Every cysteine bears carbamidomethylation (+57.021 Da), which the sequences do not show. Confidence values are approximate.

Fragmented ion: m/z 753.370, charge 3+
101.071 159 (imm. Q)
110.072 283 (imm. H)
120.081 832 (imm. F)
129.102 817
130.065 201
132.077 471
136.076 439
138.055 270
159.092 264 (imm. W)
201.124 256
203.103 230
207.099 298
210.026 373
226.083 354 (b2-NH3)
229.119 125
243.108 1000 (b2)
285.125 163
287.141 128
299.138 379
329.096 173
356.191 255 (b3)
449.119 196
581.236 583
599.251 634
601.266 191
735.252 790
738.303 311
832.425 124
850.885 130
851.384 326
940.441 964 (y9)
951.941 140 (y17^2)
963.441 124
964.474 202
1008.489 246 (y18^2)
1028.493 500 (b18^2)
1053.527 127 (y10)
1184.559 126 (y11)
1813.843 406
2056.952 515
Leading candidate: NQIGAKFWEMIGEEHGIDLA (good, 90%)
Calculated mass: 2257.0838 Da
Matched intensity: 37%
Bonds covered: 6 of 19
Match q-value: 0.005
Protein: Tubulin beta-1 chain (TUBB1, Q9H4B7)
Location: 14-33
Precursor neutral mass: 2257.088 Da

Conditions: Sample from Homo sapiens. The samples were not digested with a protease. The instrument in this experiment was Q Exactive.